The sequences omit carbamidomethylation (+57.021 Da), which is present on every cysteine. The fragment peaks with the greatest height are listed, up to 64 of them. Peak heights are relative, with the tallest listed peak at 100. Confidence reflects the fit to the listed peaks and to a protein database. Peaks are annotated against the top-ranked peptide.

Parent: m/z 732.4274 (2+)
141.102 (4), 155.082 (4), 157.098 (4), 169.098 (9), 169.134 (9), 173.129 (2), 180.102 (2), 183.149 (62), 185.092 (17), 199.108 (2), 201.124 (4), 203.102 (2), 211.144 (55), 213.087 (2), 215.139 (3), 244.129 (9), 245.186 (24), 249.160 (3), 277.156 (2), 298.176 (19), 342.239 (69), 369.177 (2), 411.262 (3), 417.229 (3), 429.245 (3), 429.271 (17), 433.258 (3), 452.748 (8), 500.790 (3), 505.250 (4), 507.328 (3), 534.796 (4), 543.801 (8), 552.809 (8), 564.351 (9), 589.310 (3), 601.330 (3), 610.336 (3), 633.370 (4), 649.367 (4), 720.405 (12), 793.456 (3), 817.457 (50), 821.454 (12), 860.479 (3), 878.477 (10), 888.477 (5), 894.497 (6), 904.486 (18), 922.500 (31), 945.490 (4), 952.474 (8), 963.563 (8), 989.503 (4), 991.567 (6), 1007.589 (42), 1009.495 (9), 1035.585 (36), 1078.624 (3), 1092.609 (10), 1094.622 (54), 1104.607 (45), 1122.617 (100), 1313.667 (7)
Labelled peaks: 245.19 y2; 342.24 y3; 429.27 y4; 277.16 b2; 433.26 b3; 633.37 b5; 720.41 b6; 821.45 b7; 922.50 b8; 1035.59 b9; 1122.62 b10; 610.34 b11^2; 411.26 y4-H2O; 904.49 b8-H2O; 452.75 b8-H2O^2; 1104.61 b10-H2O; 552.81 b10-H2O^2; 601.33 b11-H2O^2; 249.16 a2; 793.46 a7; 1007.59 a9; 1094.62 a10; 157.10 internal-SP-CO; 173.13 internal-TV-CO; 183.15 internal-PL-CO; 185.09 internal-SP; 201.12 internal-TV; 203.10 internal-TT; 211.14 internal-PL; 215.14 internal-TI; 298.18 internal-ISP
Putative peptide: YIRTVSTTISPLL (high)
Modified residues: none
Molecular formula: C67H114N16O20
Calculated monoisotopic mass: 1462.8395 Da
Error: +0.5 ppm
Bond coverage: 9 of 12
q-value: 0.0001
Protein match: Arachidonate 5-lipoxygenase-activating protein (Alox5ap, P30355)
Protein's organism: Mus musculus
Observed mass: 1462.840 Da
Residues the ladder does not order: Y1-I2, T4-V5

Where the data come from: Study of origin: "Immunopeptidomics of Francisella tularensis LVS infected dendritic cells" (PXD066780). The experiment did not involve protease digestion of the sample. Spectrometer: Q Exactive.